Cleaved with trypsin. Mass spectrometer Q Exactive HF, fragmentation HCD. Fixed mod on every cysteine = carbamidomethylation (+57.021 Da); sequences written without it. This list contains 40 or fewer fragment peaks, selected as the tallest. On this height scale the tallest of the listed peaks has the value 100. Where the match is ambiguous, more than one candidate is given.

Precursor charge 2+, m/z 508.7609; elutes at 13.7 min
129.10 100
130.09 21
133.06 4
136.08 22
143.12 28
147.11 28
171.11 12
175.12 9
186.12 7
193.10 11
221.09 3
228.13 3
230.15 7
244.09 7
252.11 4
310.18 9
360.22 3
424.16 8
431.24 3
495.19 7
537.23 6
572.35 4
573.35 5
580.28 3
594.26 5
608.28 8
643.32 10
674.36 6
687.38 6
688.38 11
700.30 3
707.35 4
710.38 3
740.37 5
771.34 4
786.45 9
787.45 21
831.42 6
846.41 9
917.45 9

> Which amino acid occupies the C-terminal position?
The residue is lysine (K).

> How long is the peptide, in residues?
It has 9 residues.

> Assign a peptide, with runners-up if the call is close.
VAGDHNIYK
Match probability: 99%

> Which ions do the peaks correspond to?
129.10 y1-H2O, 147.11 y1, 143.12 a2, 136.08 Y immonium, 130.09 y1-NH3, 171.11 b2, 310.18 y2, 917.45 y8, 846.41 y7, 424.16 internal-GDHN, 244.09 internal-AGD, 674.36 y5, 594.26 b6, 707.35 b7, 228.13 b3

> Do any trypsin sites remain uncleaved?
None.